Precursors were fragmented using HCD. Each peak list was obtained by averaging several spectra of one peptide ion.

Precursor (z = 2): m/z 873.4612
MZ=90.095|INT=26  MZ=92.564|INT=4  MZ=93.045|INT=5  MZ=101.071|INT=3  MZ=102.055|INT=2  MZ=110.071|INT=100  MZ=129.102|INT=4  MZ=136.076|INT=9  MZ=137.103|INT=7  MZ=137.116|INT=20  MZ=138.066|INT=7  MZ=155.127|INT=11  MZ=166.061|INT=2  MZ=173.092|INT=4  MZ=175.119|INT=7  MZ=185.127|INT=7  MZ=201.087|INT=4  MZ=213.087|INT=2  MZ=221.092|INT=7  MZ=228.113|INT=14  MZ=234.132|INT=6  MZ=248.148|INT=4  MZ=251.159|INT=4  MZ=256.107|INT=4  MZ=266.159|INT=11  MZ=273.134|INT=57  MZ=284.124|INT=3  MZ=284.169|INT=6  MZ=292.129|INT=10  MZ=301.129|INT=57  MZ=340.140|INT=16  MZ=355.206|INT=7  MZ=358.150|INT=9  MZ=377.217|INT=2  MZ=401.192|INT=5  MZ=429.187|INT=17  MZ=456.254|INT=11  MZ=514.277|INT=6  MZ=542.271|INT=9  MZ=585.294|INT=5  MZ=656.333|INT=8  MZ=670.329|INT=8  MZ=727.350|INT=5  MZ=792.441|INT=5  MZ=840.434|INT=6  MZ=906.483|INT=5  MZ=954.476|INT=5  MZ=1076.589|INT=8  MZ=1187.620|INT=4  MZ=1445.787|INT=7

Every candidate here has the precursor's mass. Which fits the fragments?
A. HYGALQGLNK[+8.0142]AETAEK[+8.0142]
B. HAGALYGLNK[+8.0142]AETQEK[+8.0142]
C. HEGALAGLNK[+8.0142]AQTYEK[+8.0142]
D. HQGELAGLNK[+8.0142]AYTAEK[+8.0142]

Chosen: A (HYGALQGLNK[+8.0142]AETAEK[+8.0142]).

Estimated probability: 0.99
Fragment assignments: {"155.127": "y1", "284.169": "y2", "355.206": "y3", "456.254": "y4", "585.294": "y5", "656.333": "y6", "792.441": "y7", "906.483": "y8", "1076.589": "y10", "1445.787": "y14", "301.129": "b2", "358.150": "b3", "429.187": "b4", "542.271": "b5", "670.329": "b6", "727.350": "b7", "840.434": "b8", "954.476": "b9", "137.116": "y1-H2O", "266.159": "y2-H2O", "1187.620": "y11-NH3", "340.140": "b3-H2O", "273.134": "a2", "401.192": "a4", "514.277": "a5", "173.092": "int. TA", "185.127": "int. AL", "201.087": "int. AE", "221.092": "int. YG", "251.159": "int. NK[+8.0142]", "292.129": "int. YGA", "101.071": "imm Q", "102.055": "imm E", "110.071": "imm H", "136.076": "imm Y"}